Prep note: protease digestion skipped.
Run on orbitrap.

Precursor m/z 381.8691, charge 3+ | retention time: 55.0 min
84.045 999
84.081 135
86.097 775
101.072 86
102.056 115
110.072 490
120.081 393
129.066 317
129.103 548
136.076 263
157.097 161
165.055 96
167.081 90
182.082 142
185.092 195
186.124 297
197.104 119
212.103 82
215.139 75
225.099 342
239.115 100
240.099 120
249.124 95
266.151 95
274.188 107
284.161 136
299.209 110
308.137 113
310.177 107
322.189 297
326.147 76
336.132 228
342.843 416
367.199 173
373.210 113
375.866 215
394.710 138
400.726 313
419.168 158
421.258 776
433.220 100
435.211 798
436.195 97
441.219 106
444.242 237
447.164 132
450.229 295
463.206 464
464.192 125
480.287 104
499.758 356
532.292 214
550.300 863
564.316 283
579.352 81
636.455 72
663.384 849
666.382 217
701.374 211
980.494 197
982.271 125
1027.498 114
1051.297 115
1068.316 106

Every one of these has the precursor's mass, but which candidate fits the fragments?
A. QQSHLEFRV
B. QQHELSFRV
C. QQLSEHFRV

A, peptide QQSHLEFRV.

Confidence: 99%
Peaks accounted for:
84.045: imm(E-H2O)
86.097: imm(L/I)
101.072: a1
102.056: imm(E)
110.072: imm(H)
120.081: imm(F)
197.104: internal SH-CO
225.099: internal SH
239.115: b2-H2O
240.099: b2-NH3
274.188: y2
326.147: b3-H2O
375.866: p-H2O 3+
400.726: y6 2+
421.258: y3
433.220: internal EFR
444.242: y7 2+
463.206: b4-H2O
464.192: b4-NH3
499.758: y8-NH3 2+
532.292: y4-H2O
550.300: y4
663.384: y5